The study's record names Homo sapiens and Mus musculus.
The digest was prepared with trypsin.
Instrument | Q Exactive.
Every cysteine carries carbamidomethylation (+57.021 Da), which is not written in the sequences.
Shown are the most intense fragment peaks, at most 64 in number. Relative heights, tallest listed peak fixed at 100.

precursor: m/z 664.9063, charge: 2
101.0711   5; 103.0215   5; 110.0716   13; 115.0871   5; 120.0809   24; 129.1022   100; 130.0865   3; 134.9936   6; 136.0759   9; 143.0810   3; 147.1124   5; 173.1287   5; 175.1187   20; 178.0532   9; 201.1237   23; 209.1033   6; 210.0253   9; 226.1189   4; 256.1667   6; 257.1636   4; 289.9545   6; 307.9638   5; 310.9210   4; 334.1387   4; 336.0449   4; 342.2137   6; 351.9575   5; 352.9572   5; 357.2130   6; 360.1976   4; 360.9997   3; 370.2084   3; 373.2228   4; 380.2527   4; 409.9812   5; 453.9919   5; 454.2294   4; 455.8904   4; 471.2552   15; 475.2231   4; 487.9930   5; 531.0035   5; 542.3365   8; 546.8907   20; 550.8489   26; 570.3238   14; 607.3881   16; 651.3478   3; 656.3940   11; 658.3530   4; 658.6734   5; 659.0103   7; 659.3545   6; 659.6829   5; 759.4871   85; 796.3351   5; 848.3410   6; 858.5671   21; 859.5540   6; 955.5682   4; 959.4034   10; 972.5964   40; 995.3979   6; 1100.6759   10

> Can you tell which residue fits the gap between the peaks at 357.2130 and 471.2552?
The match is asparagine (N): gap 114.0422, residue mass 114.0429.

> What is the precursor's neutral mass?
Neutral mass: 1327.798 Da; formula: (m/z − 1.00728) × 2.

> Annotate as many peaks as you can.
y1+ at 175.1187 | y6+ at 759.4871 | y8+ at 972.5964 | y9++ at 550.8489 | y10++ at 607.3881 | b3+ at 357.2130 | b4+ at 471.2552 | b5+ at 570.3238 | y2-NH3+ at 257.1636 | y8-NH3+ at 955.5682 | y9-NH3++ at 542.3365 | b4-NH3+ at 454.2294 | a2+ at 201.1237 | precursor-NH3++ at 656.3940 | int. KNV at 342.2137 | int. PFK at 373.2228 | imm(F) at 120.0809

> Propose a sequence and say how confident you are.
DIKNVPFKIVR (secure, 99%)

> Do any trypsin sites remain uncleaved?
The enzyme failed to cut after K3 and K8, giving a count of 2.

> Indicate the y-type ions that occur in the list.
y1, y6, y8, y9 and y10.